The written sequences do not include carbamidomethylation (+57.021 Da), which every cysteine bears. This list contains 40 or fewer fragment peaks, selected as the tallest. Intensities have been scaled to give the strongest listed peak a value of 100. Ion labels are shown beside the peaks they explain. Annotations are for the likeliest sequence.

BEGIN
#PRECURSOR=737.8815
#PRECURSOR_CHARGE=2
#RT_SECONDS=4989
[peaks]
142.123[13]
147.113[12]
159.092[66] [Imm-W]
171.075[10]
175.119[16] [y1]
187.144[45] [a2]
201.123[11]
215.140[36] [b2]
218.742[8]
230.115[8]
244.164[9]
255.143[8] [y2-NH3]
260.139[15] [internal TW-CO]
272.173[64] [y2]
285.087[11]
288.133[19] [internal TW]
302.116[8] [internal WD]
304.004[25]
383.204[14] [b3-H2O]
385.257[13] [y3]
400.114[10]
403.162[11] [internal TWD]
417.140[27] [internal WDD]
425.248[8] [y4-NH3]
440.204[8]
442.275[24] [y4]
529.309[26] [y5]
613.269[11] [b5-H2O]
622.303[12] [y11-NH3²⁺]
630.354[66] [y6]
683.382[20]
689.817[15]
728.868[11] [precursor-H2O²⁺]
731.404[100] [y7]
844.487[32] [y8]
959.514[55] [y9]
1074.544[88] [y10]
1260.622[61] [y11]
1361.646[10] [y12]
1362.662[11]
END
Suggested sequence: ITWDDLTTSGLPR
Match probability: 0.99
Other possibilities: none found
Formula: C65H103N17O22; Mass error: +1.4 ppm; Explained intensity: 83%; Backbone bonds with an ion: 12 of 12; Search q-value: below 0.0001; From protein: Epimerase family protein SDR39U1 (SDR39U1, Q17QH8); Position in protein: 39-51; Observed mass: 1473.748 Da; Residues the ladder does not order: none

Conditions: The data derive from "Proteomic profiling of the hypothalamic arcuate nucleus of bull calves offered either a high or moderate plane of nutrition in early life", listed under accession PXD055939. Species sampled: Bos taurus. Sample conditions: material: hypothalamic arcuate nucleus. For digestion, trypsin was used. Spectra were acquired by HCD fragmentation; the instrument was Q Exactive HF.